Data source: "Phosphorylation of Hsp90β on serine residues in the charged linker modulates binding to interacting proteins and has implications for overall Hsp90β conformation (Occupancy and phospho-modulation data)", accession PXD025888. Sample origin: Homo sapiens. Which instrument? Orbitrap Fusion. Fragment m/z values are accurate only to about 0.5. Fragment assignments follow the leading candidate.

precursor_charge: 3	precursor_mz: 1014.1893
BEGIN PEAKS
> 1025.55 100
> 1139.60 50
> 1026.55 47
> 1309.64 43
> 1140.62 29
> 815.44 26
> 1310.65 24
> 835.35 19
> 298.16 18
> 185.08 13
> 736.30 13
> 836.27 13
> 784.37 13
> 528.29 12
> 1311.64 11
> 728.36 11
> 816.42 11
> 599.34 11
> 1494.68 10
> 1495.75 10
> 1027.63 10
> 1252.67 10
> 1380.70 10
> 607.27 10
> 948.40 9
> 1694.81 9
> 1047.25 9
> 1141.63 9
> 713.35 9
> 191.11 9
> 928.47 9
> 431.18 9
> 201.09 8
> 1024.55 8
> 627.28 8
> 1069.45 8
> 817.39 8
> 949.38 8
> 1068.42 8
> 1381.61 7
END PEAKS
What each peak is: 185.08 y(1); 298.16 y(2); 528.29 y(4); 627.28 y(5); 728.36 y(6); 815.44 y(7); 928.47 y(8); 1025.55 y(9); 1139.60 y(10); 1252.67 y(11); 1309.64 y(12); 1380.70 y(13); 1494.68 y(14); 1694.81 y(16); 1047.25 y(20)++; 607.27 b(6); 736.30 b(7); 835.35 b(8); 948.40 b(9); 201.09 b(2)-H2O; 191.11 a(2); 816.42 y(7) isotope; 836.27 b(8) isotope; 1026.55 y(9) isotope; 1140.62 y(10) isotope; 1310.65 y(12) isotope; 1381.61 y(13) isotope; 1495.75 y(14) isotope
Possible identities:
- AFADAMEVIPSTLAENAGLNPISTVTELR[+10.0083], high
Formula: C126[13C]6H216N30[15N]4O45S
Monoisotopic mass: 3039.5462 Da
Error: -0.0 ppm
Bond coverage: 18 of 28
Protein match: T-complex protein 1 subunit delta (CCT4, P50991)
Protein positions: 453-481
Taxon: Homo sapiens